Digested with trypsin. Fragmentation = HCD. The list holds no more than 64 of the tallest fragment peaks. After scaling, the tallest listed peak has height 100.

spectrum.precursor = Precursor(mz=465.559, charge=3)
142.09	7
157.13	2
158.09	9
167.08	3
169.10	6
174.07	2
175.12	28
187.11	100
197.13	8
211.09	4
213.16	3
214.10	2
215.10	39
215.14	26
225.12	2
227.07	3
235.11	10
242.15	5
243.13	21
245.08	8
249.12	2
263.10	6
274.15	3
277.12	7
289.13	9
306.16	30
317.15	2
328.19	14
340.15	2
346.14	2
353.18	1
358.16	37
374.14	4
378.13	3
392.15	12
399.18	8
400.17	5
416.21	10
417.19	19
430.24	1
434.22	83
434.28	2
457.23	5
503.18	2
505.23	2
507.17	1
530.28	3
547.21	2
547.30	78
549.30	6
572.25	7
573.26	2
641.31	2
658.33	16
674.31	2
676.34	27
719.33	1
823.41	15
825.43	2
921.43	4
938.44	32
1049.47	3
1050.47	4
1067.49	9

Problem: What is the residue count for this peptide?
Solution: Residue count: 11.

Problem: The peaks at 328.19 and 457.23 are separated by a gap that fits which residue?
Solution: The residue matching the gap of 129.04 is glutamate (E), residue mass 129.04.

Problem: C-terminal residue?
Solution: Arginine [R].

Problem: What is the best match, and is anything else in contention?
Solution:
1. DVLEDFEIQMR	0.99

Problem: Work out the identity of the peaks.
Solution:
y_1: 175.12
y_2: 306.16
y_3: 434.22
y_4: 547.30
y_4^2: 274.15
y_5: 676.34
y_6: 823.41
y_7: 938.44
y_8: 1067.49
b_2: 215.10
b_3: 328.19
b_4: 457.23
b_5: 572.25
y_1-17: 158.09
y_2-17: 289.13
y_3-18: 416.21
y_3-17: 417.19
y_4-17: 530.28
y_5-18: 658.33
y_8-18: 1049.47
a_2: 187.11
VL internal: 213.16
LE-28 internal: 215.14
LE-18 internal: 225.12
ED-18 internal: 227.07
DF-28 internal: 235.11
IQ internal: 242.15
LE internal: 243.13
ED internal: 245.08
FE-28 internal: 249.12
DF internal: 263.10
FE internal: 277.12
LED-18 internal: 340.15
LED internal: 358.16
EDF-18 internal: 374.14
EDF internal: 392.15
LEDF internal: 505.23
y_8-18 isotope: 1050.47

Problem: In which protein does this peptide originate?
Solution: Tail-specific protease (AZI86_17270, A0A150WEW0, Bdellovibrio bacteriovorus), residues 225 to 235; it is shared, with other genes numbering 3.

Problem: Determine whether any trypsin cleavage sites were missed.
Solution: Missed sites: 0.